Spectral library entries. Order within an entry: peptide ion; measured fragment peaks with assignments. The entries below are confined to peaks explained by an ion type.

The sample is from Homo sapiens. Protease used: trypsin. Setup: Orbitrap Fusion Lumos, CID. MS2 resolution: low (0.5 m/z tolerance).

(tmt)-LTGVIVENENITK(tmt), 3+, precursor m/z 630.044
(706.58 : 100) [b11++];
(477.43 : 61) [y2+];
(592.99 : 18) [b9++];
(757.10 : 18) [b12++];
(376.35 : 15) [y1+];
(713.49 : 10) [b5+];
(812.58 : 10) [b6+];
(704.55 : 9) [y4+];
(649.99 : 8) [b10++];
(590.50 : 8) [y3+];
(941.58 : 7) [b7+];
(600.38 : 5) [b4+];
(478.41 : 4) [y2+ 13C];
(406.87 : 4) [b6++];
(471.37 : 3) [b7++];
(687.52 : 3) [y4-NH3+];
(538.89 : 2) [y7++];
(813.56 : 2) [b6+ 13C];
(714.53 : 2) [b5+ 13C]
Confidence in the match: 99%

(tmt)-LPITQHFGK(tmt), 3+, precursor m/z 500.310
(580.33 : 100) [y3+];
(433.35 : 98) [y2+];
(460.30 : 82) [b6++];
(782.50 : 72) [b5+];
(359.27 : 45) [y4++];
(533.86 : 44) [b7++];
(494.50 : 33) [precursor-H2O+++];
(717.35 : 17) [y4+];
(553.38 : 17) [b3+];
(578.98 : 15) [y8++];
(654.41 : 13) [b4+];
(451.48 : 12) [b6-H2O++];
(343.26 : 10) [b1+];
(783.50 : 9) [b5+ 13C];
(581.28 : 8) [y3+ 13C];
(318.80 : 7) [b4-H2O++];
(764.43 : 7) [b5-H2O+];
(376.30 : 6) [y1+];
(434.29 : 5) [y2+ 13C];
(473.80 : 5) [y6++];
(636.41 : 4) [b4-H2O+]
Confidence in the match: 99%

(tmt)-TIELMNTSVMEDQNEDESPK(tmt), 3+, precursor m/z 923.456
(473.33 : 100) [y2+];
(1148.88 : 60) [b18++];
(1218.68 : 41) [b9+];
(560.38 : 34) [y3+];
(474.29 : 23) [y2+ 13C];
(1105.38 : 23) [b17++];
(817.48 : 18) [b5+];
(804.48 : 18) [y5+];
(1032.58 : 17) [b7+];
(376.27 : 14) [y1+];
(1349.67 : 14) [b10+];
(776.21 : 13) [y11++];
(1350.71 : 13) [b10+ 13C];
(1478.72 : 12) [b11+];
(1047.53 : 12) [y7+];
(1201.60 : 11) [b9-NH3+];
(561.38 : 11) [y3+ 13C];
(933.45 : 10) [y6+];
(931.51 : 10) [b6+];
(686.46 : 10) [b4+];
(1119.58 : 10) [b8+];
(689.42 : 10) [y4+]
Confidence in the match: 90%